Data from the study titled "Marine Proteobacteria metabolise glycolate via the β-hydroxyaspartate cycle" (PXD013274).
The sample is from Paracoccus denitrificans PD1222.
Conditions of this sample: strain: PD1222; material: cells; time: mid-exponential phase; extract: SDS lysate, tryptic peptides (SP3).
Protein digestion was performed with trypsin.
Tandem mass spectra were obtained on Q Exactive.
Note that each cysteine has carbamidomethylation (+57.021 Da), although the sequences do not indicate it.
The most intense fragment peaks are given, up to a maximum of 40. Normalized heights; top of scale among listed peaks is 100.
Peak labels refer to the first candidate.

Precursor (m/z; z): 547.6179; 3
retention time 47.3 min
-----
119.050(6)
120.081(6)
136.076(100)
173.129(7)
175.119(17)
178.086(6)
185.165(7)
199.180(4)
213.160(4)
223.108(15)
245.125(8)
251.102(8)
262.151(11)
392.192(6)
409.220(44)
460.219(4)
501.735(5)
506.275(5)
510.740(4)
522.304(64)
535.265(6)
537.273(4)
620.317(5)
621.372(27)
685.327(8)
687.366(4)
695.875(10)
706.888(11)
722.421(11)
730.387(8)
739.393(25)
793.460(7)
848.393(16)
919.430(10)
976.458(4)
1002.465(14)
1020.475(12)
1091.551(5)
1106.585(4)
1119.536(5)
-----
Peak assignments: 136.076 immonium Y | 522.304 y4 | 409.220 y3 | 621.372 y5 | 739.393 y13 2+ | 175.119 y1 | 848.393 b7 | 223.108 a2 | 1002.465 b9-H2O | 1020.475 b9 | 722.421 y6 | 262.151 y2 | 919.430 b8 | 695.875 y12 2+ | 251.102 b2 | 730.387 y13-H2O 2+ | 245.125 y2-NH3 | 793.460 y7 | 185.165 VI-CO internal | 120.081 immonium F | 392.192 y3-NH3 | 535.265 b4 | 1119.536 b10 | 501.735 b9-H2O 2+ | 1091.551 a10 | 1106.585 y10 | 213.160 VI internal | 460.219 b8 2+ | 510.740 b9 2+ | 687.366 y12-NH3 2+
Peptide: YSQRPTDATVIFSR [0.99]
Mods: none | Molecular formula: C72H113N21O23 | Calculated monoisotopic mass: 1639.8318 Da | Cleavages seen: 10 of 13 | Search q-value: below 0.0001 | Protein: Ribosome hibernation promoting factor (hpf, A1B597) | Position in protein: 31-44 | Measured neutral mass: 1639.832 Da